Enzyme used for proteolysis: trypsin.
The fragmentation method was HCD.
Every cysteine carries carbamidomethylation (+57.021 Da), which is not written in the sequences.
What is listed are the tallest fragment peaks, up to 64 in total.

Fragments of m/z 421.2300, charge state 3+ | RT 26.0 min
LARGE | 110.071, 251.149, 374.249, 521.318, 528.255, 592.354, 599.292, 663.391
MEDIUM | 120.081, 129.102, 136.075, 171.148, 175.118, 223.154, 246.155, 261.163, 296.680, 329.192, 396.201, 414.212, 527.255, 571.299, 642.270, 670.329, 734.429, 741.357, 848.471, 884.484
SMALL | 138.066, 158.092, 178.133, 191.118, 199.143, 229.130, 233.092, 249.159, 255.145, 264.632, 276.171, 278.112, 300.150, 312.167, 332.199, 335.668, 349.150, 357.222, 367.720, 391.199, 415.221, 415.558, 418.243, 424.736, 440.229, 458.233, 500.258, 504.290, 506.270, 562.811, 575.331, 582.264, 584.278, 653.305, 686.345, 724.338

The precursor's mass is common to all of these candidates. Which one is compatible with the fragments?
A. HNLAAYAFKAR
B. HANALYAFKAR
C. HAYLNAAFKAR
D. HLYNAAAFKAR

D
Matching the b and y ions to the spectrum gives 11 for A, 11 for B, 15 for C and 23 for D.

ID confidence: 0.99
Labelled peaks:
mz,ion
592.354,y5
521.318,y4
599.292,b5
528.255,b4
251.149,b2
110.071,imm(H)
374.249,y3
663.391,y6
223.154,a2
120.081,imm(F)
175.118,y1
246.155,y2
670.329,b6
414.212,b3
136.075,imm(Y)
734.429,y7
261.163,y4++
396.201,b3-H2O
571.299,a5
848.471,y8
296.680,y5++
278.112,internal YN
506.270,y9++
300.150,b5++
575.331,y5-NH3
332.199,y6++
562.811,y10++
424.736,y8++
357.222,y3-NH3
504.290,y4-NH3
276.171,internal FK
158.092,y1-NH3
335.668,b6++
653.305,b6-NH3
724.338,b7-NH3
264.632,b4++
349.150,internal YNA
582.264,b5-NH3
415.558,prec-NH3+++
418.243,internal AAFK
500.258,b9-NH3++
391.199,internal LYN
367.720,y7++
229.130,y2-NH3